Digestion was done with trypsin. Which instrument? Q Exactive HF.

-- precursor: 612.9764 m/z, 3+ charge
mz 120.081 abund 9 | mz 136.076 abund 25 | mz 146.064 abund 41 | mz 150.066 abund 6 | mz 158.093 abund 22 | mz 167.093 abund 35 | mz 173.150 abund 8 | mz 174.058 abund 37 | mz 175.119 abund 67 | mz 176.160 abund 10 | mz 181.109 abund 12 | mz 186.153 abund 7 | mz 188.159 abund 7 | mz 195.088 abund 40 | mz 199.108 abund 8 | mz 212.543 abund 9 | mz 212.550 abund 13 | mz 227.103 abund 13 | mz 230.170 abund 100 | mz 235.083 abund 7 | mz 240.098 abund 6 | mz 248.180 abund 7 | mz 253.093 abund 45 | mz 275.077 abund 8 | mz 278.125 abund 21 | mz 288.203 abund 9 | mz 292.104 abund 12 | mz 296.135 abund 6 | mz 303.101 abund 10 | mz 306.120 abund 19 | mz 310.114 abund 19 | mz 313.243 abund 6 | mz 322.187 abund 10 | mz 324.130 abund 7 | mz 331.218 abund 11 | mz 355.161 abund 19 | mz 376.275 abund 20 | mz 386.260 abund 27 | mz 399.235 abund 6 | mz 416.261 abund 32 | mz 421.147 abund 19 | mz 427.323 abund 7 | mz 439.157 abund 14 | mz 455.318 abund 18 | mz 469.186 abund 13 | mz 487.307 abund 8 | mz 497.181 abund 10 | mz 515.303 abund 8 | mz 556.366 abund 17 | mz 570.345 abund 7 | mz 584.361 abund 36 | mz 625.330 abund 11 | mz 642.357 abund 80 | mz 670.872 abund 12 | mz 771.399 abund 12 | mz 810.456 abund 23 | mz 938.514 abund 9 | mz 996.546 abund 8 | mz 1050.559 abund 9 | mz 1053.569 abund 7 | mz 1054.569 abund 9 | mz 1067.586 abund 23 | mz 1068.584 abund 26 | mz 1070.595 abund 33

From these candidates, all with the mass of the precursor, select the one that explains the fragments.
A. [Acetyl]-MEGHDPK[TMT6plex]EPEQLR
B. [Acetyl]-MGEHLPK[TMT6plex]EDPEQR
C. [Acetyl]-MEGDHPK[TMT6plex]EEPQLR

A = [Acetyl]-MEGHDPK[TMT6plex]EPEQLR.

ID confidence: 0.99
Fragment assignments: a_1 146.064, y_1-NH3 158.093, b_1 174.058, y_1 175.119, intact tag 230.170, y_2 288.203, b_2 303.101, int(EGH-H2O) 306.120, int(GHD) 310.114, int(EGH) 324.130, int(PEQ) 355.161, y_3-NH3 399.235, y_3 416.261, int(EGHD) 439.157, a_4 469.186, b_4 497.181, int(DPK[TMT6plex]) 570.345, int(PK[TMT6plex]E) 584.361, y_5-NH3 625.330, y_5 642.357, y_9 2+ 670.872, y_6 771.399, int(PK[TMT6plex]EPE) 810.456, int(PK[TMT6plex]EPEQ) 938.514